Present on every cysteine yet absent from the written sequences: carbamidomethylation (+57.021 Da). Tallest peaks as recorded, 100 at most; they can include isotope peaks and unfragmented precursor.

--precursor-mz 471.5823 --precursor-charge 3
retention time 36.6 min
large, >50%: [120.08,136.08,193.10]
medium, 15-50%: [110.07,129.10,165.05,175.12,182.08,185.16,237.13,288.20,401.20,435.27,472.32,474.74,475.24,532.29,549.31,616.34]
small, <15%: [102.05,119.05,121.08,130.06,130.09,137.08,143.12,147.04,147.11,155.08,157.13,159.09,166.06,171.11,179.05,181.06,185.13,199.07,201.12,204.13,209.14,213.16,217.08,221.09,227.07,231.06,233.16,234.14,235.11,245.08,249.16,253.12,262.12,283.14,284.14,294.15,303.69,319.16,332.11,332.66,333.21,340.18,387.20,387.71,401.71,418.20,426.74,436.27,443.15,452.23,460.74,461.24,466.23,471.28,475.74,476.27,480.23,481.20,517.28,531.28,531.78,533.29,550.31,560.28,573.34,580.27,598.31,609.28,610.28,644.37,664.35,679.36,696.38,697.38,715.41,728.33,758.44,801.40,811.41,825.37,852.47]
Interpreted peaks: imm(E) = 102.05, imm(H) = 110.07, imm(F) = 120.08, imm(F) M+1 = 121.08, imm(Y) = 136.08, imm(Y) M+1 = 137.08, a2 = 157.13, y1 = 182.08, b2 = 185.13, y2-H2O = 235.11, y2 = 253.12, b8^2 = 401.20, b8^2 M+1 = 401.71, b9^2 = 474.74, b9^2 M+1 = 475.24, b9^2 M+2 = 475.74, b10^2 = 531.28, b10^2 M+1 = 531.78, b8 = 801.40
Ranking:
#1 IAAHEAAHFLVAY 85%
Molecular formula: C67H97N17O17; Theoretical neutral mass: 1411.7248 Da; Matched intensity: 37%; Backbone bonds with an ion: 6 of 12; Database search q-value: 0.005; Precursor neutral mass: 1411.725 Da; Specificity: one end was not made by the enzyme; Order taken from the database: I1-A2, A3-H8

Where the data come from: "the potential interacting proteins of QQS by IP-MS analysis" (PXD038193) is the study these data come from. Sample from Arabidopsis thaliana. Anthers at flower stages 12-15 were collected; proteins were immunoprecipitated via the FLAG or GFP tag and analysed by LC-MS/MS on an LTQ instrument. Conditions of this sample: material: anthers; time: flower stage 12-15; genotype: QQS overexpression (35S:QQS-Flag); extract: anti-FLAG immunoprecipitation. The proteins underwent trypsin digestion. Instrument: LTQ; fragmentation: HCD.